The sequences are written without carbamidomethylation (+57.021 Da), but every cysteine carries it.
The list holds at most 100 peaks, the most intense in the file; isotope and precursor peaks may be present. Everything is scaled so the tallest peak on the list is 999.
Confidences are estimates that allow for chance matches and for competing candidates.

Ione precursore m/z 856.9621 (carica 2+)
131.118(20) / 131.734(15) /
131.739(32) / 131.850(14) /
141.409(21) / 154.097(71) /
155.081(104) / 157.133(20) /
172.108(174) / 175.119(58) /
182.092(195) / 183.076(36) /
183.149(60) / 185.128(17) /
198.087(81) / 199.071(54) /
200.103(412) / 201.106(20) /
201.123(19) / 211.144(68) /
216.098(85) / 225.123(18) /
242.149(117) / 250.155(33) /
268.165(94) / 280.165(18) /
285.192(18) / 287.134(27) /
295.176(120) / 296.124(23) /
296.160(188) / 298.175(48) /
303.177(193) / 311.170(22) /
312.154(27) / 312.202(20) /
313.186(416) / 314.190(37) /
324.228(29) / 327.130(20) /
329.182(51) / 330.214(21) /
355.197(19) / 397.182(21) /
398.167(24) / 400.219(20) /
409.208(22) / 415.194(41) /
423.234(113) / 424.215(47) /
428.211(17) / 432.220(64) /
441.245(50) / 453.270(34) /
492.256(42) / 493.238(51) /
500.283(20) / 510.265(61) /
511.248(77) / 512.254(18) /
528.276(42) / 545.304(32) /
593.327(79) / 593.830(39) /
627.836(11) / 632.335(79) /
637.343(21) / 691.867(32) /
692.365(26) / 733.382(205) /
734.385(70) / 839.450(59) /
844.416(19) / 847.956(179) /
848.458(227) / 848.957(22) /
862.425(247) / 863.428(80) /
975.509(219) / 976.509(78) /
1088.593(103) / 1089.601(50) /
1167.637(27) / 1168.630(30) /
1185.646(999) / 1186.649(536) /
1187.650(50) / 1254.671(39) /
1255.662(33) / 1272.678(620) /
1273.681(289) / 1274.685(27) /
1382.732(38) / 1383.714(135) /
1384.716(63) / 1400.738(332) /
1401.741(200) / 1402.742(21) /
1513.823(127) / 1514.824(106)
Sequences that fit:
1) QAIQSPLLETSIEGAR - 0.99
Calculated mass: 1711.9105 Da
Intensity explained: 90%
Source protein: Cell division protein FtsZ (ftsZ, A3DCK4)
Location: 255-270
Organism: Acetivibrio thermocellus
Measured neutral mass: 1711.910 Da
Order taken from the database: Q1-A2, G14-A15
Assigned peaks: 157.133 is int AI-CO, 172.108 is a2, 175.119 is y1, 182.092 is b2-H2O, 183.076 is b2-NH3, 183.149 is int PL-CO, 185.128 is int AI, 198.087 is int QS-H2O, 200.103 is b2, 201.106 is b2 isotope, 201.123 is int SI, 211.144 is int PL, 216.098 is int QS, 242.149 is int IQ, 280.165 is int SPL-H2O, 285.192 is a3, 295.176 is b3-H2O, 296.160 is b3-NH3, 298.175 is int SPL, 303.177 is y3, 311.170 is int IQS-H2O, 313.186 is b3, 314.190 is b3 isotope, 324.228 is int PLL, 329.182 is int IQS, 400.219 is int AIQS, 415.194 is y4-NH3, 423.234 is b4-H2O, 424.215 is b4-NH3, 432.220 is y4, 441.245 is b4, 453.270 is int PLLE, 500.283 is a5, 510.265 is b5-H2O, 511.248 is b5-NH3, 512.254 is b5-NH3 isotope, 528.276 is b5, 545.304 is y5, 593.327 is y11^2+, 593.830 is y11^2+ isotope, 627.836 is y12-H2O^2+, 632.335 is y6, 691.867 is y13-H2O^2+, 692.365 is y13-H2O^2+ isotope, 733.382 is y7, 734.385 is y7 isotope, 844.416 is y8-H2O, 847.956 is prec-H2O^2+, 848.458 is prec-H2O^2+ isotope, 848.957 is prec-H2O^2+ 2nd isotope, 862.425 is y8, 863.428 is y8 isotope, 975.509 is y9, 976.509 is y9 isotope, 1088.593 is y10, 1089.601 is y10 isotope, 1167.637 is y11-H2O, 1168.630 is b11, 1185.646 is y11, 1186.649 is y11 isotope, 1187.650 is y11 2nd isotope, 1254.671 is y12-H2O, 1272.678 is y12, 1273.681 is y12 isotope, 1274.685 is y12 2nd isotope, 1382.732 is y13-H2O, 1383.714 is y13-NH3, 1384.716 is y13-NH3 isotope, 1400.738 is y13, 1401.741 is y13 isotope, 1402.742 is y13 2nd isotope, 1513.823 is y14, 1514.824 is y14 isotope

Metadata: Recorded for this sample: organism: SEM1b microbial consortium (Ruminiclostridium thermocellum, Coprothermobacter proteolyticus, Methanothermobacter thermautotrophicus and others); material: cells from culture; medium: spruce cellulose medium; time: 13 h. Enzymatic digestion was performed using trypsin. Recorded with HCD fragmentation (instrument: Q Exactive).